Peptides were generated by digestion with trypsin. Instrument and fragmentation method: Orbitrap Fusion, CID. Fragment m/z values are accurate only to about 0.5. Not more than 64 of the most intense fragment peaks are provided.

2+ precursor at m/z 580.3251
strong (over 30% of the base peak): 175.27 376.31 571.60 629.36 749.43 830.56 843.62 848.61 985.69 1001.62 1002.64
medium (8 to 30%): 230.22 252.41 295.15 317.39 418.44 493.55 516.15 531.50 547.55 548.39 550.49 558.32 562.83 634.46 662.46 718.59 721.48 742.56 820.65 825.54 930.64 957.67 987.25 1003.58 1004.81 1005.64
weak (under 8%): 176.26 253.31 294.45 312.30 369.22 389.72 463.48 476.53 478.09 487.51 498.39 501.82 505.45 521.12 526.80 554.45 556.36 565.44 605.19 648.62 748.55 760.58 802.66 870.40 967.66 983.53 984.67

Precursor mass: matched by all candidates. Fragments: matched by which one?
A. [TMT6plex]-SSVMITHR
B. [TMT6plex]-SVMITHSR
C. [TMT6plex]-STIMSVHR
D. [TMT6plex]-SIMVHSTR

Best fit: C

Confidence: almost certain, 99%
Fragment assignments: 175.27 = y1, 312.30 = y2, 317.39 = b1, 418.44 = b2, 493.55 = b7++, 498.39 = y4, 531.50 = b3, 571.60 = precursor-H2O++, 629.36 = y5, 662.46 = b4, 742.56 = y6, 749.43 = b5, 820.65 = a6, 825.54 = y7-H2O, 830.56 = b6-H2O, 843.62 = y7, 848.61 = b6, 957.67 = a7, 967.66 = b7-H2O, 985.69 = b7